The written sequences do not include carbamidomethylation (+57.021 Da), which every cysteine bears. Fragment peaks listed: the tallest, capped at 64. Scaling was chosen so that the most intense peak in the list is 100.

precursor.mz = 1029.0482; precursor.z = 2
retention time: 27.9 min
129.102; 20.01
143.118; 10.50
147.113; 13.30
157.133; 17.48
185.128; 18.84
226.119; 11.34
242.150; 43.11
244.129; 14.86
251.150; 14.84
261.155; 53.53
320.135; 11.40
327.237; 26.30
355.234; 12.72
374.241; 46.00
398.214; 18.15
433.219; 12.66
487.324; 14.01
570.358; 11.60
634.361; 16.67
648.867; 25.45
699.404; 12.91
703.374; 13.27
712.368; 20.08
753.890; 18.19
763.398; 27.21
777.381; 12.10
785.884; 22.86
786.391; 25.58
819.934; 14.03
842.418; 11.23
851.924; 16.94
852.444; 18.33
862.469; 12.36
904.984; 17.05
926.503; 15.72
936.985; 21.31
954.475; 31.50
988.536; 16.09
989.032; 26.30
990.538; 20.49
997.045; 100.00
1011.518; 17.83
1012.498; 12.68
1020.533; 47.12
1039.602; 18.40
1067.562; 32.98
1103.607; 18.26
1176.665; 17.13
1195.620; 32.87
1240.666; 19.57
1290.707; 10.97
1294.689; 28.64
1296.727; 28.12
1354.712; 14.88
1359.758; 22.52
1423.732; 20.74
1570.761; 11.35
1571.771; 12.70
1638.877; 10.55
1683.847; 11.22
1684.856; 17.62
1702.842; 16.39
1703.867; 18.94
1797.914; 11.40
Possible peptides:
- AIGISNFNHLQVEM(ox)ILNK, confident, 99%
Formula: C91H149N25O27S; Intensity explained: 74%; Bonds covered: 14 of 17; Protein's organism: Homo sapiens; Precursor neutral mass: 2056.082 Da
Peak identities:
* 147.113 = y1 +K
* 261.155 = y2 +N
* 374.241 = y3 +L
* 487.324 = y4 +I
* 634.361 = y5 +M(ox)
* 763.398 = y6 +E
* 862.469 = y7 +V
* 1103.607 = y9 +LQ
* 1240.666 = y10 +H
* 1354.712 = y11 +N
* 1702.842 = y14 +SNF
* 851.924 = y14^2+
* 936.985 = y16^2+ +GI
* 185.128 = b2 +AI
* 242.150 = b3 +G
* 355.234 = b4 +I
* 703.374 = b7 +SNF
* 954.475 = b9 +NH
* 1067.562 = b10 +L
* 1195.620 = b11 +Q
* 1294.689 = b12 +V
* 1423.732 = b13 +E
* 712.368 = b13^2+
* 1570.761 = b14 +M(ox)
* 785.884 = b14^2+
* 1683.847 = b15 +I
* 129.102 = y1-H2O
* 244.129 = y2-NH3
* 570.358 = y5-CH4SO
* 699.404 = y6-CH4SO
* 1176.665 = y10-CH4SO
* 1290.707 = y11-CH4SO
* 1684.856 = y14-H2O
* 819.934 = y14-CH4SO^2+
* 1797.914 = y15-H2O
* 904.984 = y16-CH4SO^2+
* 777.381 = b14-NH3^2+
* 157.133 = a2
* 327.237 = a4
* 997.045 = precursor-CH4SO^2+
* 1020.533 = precursor-NH3^2+
* 251.150 = HL internal
* 786.391 = b14^2+ isotope
* 1571.771 = b14 isotope

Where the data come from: The sample originates from Homo sapiens. The proteins underwent trypsin digestion. Which fragmentation method? HCD.